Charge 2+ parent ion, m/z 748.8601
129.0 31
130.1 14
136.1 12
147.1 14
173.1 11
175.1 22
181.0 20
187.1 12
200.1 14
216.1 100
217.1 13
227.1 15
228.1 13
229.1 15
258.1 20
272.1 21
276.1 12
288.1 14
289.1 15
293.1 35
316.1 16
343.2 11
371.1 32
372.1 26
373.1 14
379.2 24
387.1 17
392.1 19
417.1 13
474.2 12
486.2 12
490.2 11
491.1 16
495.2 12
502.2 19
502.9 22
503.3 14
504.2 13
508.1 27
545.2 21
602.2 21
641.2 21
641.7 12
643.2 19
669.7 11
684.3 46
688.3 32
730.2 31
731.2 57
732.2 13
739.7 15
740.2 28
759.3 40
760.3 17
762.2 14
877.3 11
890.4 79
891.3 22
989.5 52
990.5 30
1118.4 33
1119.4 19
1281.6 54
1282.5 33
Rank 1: SQYEVMAE[Methyl]QNRK - 90%
Theoretical neutral mass: 1495.7089 Da
Error: -2.2 ppm
Bond coverage: 9 of 11
Source protein: Keratin, type I cytoskeletal 19 (KRT19, P08727)
Organism: Homo sapiens
Measured neutral mass: 1495.706 Da
Order not shown by the fragments: S1-Q2, N10-R11
Fragment annotation: 147.1 -> y1 +K; 417.1 -> y3 +NR; 545.2 -> y4 +Q; 688.3 -> y5 +E[Methyl]; 759.3 -> y6 +A; 890.4 -> y7 +M; 989.5 -> y8 +V; 495.2 -> y8^2+; 1118.4 -> y9 +E; 1281.6 -> y10 +Y; 641.2 -> y10^2+; 216.1 -> b2 +SQ; 379.2 -> b3 +Y; 508.1 -> b4 +E; 129.0 -> y1-H2O; 490.2 -> b4-H2O; 491.1 -> b4-NH3; 739.7 -> precursor-H2O^2+; 136.1 -> imm Y; 760.3 -> y6 iso1; 891.3 -> y7 iso1; 990.5 -> y8 iso1; 1119.4 -> y9 iso1; 1282.5 -> y10 iso1

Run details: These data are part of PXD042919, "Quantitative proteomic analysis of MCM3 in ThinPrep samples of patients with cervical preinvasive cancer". Source organism: Homo sapiens. Pilot clinical proteomics study testing whether proteins measured in residual ThinPrep cervical cytology samples (notably MCM3 and EVPL) can discriminate women with no lesion (NILM), ASC-US and low-grade lesion or worse (≥LSIL). These runs are the label-free DDA shotgun analyses of individual patient ThinPrep samples, measured in monthly batches on two Orbitrap instruments; targeted PRM was used for quantification. Experimental condition: material: cervical cytology cells (ThinPrep liquid-based sample); method: Orbitrap Fusion Lumos, DDA. Proteolysis was carried out with trypsin. The fragment scans are low resolution (about ±0.5 m/z).